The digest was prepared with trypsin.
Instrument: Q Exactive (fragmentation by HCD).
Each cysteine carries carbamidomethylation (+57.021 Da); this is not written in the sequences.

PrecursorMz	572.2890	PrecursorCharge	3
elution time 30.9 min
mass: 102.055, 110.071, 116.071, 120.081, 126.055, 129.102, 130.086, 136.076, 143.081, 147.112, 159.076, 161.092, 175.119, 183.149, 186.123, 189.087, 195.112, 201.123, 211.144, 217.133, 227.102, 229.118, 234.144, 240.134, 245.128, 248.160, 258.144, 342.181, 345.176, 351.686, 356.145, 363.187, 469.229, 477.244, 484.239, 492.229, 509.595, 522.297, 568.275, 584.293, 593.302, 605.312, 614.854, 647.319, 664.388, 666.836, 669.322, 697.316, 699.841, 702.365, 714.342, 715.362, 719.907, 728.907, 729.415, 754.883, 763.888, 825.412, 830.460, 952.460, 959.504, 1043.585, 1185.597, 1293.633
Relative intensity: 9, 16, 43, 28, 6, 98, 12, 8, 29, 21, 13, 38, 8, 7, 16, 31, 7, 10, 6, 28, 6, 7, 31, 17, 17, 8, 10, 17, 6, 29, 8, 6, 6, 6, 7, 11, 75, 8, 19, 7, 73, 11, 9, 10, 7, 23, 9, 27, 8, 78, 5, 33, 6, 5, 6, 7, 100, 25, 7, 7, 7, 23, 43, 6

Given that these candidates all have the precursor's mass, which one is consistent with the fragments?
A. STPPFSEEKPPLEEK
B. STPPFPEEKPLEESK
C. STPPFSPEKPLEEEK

STPPFPEEKPLEESK, candidate B. How many b and y ions match? 7 for A, 15 for B and 9 for C.

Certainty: 0.99
What each peak is:
mz,ion
102.055,Imm-E
120.081,Imm-F
129.102,y(1)-H2O
130.086,y(1)-NH3
147.112,y(1)
161.092,a(2)
183.149,PL-CO internal
189.087,b(2)
195.112,PP internal
211.144,PL internal
217.133,PF-CO internal
227.102,PE internal
234.144,y(2)
245.128,PF internal
258.144,a(3)
342.181,PPF internal
345.176,y(3)-H2O
351.686,y(6)^2
356.145,PEE internal
363.187,y(3)
469.229,PLEE internal
477.244,y(12)^3
484.239,PEEK internal
492.229,y(4)
509.595,y(13)^3
568.275,PPFPE internal
584.293,y(10)-H2O^2
593.302,y(10)^2
605.312,y(5)
666.836,y(11)^2
697.316,PPFPEE internal
702.365,y(6)
715.362,y(12)^2
754.883,y(13)-H2O^2
763.888,y(13)^2
830.460,y(7)
959.504,y(8)
1185.597,y(10)